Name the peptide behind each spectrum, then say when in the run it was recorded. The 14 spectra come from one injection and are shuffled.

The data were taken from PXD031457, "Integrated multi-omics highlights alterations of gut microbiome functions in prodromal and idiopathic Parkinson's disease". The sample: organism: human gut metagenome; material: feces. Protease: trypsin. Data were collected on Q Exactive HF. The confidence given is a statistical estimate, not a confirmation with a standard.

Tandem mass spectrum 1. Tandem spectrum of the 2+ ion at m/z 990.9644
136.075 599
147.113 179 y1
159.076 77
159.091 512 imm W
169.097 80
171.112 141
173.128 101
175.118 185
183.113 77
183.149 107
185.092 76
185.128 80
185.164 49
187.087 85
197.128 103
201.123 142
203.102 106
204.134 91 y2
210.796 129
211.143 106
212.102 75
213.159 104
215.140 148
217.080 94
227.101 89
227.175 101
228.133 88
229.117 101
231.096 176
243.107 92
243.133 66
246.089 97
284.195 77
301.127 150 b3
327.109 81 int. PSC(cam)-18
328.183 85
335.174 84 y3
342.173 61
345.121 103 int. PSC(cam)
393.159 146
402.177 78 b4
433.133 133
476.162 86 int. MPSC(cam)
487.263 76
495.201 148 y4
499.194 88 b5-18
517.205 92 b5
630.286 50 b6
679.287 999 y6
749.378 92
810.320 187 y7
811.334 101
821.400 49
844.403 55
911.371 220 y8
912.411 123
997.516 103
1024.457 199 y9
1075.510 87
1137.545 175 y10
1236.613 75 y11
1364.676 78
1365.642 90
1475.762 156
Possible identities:
* GGWTDIDVIITMPSC(cam)MGK, near certain
Elution time: 116.2 minutes

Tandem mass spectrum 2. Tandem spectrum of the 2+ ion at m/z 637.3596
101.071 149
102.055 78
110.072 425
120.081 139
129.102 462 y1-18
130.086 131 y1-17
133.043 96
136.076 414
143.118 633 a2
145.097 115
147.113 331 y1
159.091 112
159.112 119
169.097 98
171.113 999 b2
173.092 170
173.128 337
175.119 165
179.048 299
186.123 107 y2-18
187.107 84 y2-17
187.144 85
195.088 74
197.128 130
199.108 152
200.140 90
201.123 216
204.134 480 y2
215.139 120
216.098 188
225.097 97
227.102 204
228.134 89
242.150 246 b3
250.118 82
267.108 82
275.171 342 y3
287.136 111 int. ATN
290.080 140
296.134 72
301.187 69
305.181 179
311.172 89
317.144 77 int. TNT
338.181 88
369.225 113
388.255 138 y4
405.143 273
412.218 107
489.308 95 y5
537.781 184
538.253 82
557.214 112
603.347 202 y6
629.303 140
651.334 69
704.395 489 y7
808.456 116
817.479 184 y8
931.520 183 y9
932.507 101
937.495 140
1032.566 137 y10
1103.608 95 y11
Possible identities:
* VAATNLTNTLAGK, near certain
Elution time: 58.6 minutes

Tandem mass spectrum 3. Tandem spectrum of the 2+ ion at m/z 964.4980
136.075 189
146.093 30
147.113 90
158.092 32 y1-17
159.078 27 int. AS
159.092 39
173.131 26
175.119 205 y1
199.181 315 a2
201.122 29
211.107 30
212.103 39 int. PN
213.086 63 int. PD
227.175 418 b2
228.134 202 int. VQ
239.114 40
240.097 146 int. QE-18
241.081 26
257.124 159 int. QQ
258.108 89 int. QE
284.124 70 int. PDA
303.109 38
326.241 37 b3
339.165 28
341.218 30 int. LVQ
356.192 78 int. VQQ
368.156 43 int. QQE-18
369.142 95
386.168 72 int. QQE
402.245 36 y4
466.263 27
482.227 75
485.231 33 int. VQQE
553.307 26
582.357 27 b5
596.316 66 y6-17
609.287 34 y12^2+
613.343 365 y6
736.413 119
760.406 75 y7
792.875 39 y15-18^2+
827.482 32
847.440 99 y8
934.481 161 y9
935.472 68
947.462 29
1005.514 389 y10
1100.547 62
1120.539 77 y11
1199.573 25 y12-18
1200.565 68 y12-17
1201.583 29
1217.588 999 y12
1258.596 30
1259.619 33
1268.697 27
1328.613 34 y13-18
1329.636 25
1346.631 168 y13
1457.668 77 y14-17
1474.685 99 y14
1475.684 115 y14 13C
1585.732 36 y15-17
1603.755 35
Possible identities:
* LLVQQEPDASSFPNGGIR, near certain
Elution time: 76.6 minutes

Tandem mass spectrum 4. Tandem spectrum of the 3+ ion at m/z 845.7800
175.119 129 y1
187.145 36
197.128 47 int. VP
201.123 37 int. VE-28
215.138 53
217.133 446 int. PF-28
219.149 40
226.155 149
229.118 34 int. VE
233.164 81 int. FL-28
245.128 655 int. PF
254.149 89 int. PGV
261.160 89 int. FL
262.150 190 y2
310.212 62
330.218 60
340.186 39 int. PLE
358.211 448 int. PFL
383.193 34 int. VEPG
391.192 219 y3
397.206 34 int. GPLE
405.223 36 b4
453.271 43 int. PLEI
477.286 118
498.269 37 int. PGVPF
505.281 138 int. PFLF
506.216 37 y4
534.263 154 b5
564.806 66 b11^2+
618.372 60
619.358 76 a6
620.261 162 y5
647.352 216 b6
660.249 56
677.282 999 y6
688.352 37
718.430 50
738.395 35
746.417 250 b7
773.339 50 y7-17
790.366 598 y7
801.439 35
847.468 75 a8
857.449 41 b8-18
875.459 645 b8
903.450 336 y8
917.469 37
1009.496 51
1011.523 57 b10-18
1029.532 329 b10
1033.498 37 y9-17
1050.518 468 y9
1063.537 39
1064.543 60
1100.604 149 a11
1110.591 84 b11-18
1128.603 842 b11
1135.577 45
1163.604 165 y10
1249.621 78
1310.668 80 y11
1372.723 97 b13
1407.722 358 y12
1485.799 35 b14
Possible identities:
* HGPLEIVEPGVPFLFLLGNDESR, near certain
Elution time: 125.2 minutes

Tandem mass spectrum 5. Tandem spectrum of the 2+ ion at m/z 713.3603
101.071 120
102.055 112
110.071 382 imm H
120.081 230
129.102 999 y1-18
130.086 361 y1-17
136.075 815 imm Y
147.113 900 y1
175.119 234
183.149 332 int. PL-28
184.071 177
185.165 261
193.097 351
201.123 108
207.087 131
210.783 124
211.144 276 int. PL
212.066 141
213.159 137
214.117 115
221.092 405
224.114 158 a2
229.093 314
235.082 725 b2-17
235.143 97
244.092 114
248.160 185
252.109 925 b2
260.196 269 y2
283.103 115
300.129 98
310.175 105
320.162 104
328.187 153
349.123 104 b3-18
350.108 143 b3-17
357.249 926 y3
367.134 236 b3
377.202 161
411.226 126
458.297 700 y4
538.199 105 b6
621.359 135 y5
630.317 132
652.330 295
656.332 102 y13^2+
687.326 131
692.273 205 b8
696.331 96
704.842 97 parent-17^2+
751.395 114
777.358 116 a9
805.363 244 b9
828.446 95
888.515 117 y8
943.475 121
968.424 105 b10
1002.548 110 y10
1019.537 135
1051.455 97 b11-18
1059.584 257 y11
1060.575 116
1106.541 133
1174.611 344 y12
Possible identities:
* NHDGGGPGIYTPLK, near certain
Elution time: 52.0 minutes

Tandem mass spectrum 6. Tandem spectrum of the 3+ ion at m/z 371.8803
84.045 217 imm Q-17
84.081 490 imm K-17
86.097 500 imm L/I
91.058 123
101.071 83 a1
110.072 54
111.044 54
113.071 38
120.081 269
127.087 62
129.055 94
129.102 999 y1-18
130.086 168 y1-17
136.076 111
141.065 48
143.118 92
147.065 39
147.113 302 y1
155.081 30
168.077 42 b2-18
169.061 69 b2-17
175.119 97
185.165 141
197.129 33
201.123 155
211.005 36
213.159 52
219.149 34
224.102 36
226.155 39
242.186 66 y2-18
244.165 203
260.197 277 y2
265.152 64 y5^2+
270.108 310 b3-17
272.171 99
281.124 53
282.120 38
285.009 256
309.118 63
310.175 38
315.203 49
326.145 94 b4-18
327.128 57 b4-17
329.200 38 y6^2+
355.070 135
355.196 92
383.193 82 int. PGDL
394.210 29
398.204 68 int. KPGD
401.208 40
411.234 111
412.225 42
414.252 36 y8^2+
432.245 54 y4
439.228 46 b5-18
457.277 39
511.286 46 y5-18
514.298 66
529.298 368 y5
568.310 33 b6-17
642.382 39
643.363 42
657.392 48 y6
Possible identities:
* QGTGIKPGDLK, near certain
Elution time: 32.4 minutes

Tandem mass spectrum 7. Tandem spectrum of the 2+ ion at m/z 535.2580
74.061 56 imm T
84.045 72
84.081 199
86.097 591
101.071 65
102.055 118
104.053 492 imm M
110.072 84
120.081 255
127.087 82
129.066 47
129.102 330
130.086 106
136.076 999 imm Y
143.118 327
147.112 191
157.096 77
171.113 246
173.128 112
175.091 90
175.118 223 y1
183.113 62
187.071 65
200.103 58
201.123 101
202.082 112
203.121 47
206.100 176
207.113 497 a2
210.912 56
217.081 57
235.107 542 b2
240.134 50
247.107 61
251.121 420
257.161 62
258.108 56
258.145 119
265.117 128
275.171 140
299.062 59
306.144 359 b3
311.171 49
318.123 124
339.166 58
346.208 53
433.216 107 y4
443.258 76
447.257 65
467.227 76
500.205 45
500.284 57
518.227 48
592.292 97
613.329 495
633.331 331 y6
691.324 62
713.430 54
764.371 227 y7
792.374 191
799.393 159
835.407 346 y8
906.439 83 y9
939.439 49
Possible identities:
* YAAMVTSGNR, near certain
Elution time: 31.6 minutes

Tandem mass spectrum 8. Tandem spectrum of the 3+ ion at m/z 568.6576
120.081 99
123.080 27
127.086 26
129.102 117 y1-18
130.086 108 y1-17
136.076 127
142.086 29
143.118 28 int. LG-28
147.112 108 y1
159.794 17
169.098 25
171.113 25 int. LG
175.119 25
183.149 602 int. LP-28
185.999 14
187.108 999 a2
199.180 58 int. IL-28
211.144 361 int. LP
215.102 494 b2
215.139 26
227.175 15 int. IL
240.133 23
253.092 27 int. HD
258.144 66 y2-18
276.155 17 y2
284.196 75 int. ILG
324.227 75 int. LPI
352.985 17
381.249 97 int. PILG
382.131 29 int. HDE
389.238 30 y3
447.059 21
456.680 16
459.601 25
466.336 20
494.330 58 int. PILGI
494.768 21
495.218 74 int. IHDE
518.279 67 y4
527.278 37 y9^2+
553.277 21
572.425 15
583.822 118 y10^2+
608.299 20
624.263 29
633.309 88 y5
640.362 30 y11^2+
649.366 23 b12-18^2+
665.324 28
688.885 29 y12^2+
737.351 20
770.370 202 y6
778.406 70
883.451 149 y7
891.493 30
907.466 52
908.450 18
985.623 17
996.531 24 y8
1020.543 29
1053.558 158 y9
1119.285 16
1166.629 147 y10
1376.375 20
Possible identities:
* DVLPILGIIHDELEK, near certain
Elution time: 125.6 minutes

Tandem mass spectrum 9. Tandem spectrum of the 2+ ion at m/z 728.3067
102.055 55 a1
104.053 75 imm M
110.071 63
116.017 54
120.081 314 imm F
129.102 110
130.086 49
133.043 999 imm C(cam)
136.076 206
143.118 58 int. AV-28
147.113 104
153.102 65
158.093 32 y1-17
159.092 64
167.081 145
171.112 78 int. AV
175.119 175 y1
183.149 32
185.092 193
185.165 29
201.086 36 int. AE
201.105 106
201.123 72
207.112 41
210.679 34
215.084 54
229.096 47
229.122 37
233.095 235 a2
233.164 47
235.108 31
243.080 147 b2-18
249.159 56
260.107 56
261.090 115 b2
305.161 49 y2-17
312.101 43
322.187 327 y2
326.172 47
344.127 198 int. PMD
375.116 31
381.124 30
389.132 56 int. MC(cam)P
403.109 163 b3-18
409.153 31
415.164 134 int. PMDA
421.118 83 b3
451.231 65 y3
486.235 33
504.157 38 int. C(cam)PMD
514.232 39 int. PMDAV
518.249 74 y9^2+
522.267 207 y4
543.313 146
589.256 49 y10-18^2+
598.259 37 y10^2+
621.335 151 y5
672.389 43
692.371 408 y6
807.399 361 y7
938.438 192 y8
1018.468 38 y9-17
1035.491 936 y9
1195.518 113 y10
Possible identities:
* EMC(cam)PMDAVAEFR, near certain
Elution time: 91.0 minutes

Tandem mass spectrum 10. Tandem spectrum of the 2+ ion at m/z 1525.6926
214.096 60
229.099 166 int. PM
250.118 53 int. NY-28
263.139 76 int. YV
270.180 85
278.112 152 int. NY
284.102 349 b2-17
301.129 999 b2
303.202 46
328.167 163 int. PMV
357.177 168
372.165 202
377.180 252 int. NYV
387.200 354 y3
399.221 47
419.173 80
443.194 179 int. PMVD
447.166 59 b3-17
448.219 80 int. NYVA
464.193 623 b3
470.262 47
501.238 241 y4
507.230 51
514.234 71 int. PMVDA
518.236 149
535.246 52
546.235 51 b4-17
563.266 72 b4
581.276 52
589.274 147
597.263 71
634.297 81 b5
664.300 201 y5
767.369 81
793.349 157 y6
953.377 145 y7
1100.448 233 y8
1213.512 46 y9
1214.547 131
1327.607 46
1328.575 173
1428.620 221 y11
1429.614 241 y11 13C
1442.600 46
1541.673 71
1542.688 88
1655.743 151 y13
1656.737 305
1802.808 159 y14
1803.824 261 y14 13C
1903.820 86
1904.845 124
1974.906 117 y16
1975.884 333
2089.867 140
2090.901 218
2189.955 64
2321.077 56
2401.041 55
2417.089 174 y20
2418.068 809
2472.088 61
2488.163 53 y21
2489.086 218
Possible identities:
* WNYVAPMVDATFNLTNLFC(cam)EYNPDR, near certain
Elution time: 129.7 minutes

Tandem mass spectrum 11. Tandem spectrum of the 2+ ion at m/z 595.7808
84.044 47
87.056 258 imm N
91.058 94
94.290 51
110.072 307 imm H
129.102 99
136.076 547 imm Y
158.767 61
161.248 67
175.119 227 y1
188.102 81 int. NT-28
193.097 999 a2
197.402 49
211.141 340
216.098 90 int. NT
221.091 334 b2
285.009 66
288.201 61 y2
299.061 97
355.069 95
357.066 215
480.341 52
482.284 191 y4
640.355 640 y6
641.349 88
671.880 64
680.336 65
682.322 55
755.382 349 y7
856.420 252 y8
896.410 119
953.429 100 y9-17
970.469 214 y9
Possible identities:
* GYNTDGTGHIR, near certain
Elution time: 25.6 minutes

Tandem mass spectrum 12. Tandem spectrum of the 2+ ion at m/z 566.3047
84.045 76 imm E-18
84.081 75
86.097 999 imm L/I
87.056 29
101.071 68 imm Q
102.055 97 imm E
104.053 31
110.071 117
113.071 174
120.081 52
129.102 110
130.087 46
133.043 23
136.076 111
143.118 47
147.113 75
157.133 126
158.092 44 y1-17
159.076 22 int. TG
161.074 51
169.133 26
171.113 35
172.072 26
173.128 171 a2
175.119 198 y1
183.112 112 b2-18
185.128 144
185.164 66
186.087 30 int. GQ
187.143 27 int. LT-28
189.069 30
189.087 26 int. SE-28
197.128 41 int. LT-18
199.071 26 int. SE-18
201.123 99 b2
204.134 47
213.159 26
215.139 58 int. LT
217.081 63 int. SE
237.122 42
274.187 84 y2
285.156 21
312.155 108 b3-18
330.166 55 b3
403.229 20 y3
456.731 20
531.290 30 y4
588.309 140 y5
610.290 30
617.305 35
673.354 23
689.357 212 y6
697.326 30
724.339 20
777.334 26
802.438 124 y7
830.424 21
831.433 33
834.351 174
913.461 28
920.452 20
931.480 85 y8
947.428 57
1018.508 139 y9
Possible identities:
* ISELTGQEVR, near certain
Elution time: 40.4 minutes

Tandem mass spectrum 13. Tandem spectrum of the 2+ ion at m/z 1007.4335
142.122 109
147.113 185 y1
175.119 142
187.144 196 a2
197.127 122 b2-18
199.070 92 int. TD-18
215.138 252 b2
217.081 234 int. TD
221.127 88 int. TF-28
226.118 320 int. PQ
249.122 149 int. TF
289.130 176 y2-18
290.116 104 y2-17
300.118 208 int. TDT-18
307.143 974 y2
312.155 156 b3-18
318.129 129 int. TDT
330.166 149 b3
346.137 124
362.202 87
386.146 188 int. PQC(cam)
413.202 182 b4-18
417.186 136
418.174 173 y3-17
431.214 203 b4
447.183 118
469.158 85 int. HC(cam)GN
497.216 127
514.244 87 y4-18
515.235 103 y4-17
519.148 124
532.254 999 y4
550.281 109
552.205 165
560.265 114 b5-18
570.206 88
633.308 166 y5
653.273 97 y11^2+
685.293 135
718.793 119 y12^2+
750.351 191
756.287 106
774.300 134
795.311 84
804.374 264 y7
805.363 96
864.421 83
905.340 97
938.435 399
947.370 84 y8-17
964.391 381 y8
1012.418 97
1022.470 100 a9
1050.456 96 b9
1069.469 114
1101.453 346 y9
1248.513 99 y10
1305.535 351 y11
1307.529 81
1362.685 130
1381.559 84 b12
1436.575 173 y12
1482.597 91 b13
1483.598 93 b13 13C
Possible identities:
* LTDTFMGFHC(cam)GNTPQC(cam)K, near certain
Elution time: 70.5 minutes

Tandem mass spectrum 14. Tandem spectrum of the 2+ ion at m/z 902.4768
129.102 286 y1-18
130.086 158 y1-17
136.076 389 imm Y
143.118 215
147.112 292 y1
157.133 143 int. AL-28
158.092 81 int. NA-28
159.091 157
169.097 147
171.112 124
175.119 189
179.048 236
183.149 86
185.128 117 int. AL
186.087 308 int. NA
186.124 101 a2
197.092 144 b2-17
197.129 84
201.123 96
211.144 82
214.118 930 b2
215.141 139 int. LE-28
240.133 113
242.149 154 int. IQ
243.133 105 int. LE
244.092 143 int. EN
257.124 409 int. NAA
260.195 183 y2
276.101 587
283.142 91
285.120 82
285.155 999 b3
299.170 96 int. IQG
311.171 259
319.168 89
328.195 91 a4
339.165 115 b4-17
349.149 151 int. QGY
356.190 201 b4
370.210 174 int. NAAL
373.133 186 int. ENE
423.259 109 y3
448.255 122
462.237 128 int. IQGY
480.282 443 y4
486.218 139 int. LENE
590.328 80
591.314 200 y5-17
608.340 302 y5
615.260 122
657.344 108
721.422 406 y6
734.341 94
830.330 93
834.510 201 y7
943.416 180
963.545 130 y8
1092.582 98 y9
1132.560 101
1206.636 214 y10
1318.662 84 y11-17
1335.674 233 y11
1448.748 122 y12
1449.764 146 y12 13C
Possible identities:
* VNAALENEEIIQGYIK, near certain
Elution time: 95.6 minutes